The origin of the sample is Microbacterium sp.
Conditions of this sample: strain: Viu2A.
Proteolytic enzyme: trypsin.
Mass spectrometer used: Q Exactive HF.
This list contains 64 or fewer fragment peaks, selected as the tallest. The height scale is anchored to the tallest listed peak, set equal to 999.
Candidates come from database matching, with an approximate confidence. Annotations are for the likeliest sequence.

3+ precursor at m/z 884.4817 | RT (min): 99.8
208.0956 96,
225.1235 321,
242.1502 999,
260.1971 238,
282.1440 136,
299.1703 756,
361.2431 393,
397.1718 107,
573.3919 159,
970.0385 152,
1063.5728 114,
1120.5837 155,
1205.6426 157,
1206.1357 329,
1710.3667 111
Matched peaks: 260.1971 is y2 +IK | 361.2431 is y3 +T | 573.3919 is y5 +VL | 970.0385 is y18²⁺ | 1120.5837 is y21²⁺ +DGE | 1205.6426 is y23²⁺ +GL | 242.1502 is b2 +IQ | 299.1703 is b3 +G | 225.1235 is b2-NH3 | 282.1440 is b3-NH3 | 1206.1357 is y23²⁺ 13C
Hits:
* IQGLDGEVDLEIRPGVQSGDVLTIK, 90%
PTMs: none
Share of listed intensity explained: 90%
Bond coverage: 7 of 24
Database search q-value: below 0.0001
Observed mass: 2650.423 Da
Residues the ladder does not order: I1-Q2, D5-E7, V8-D20, V21-L22, I24-K25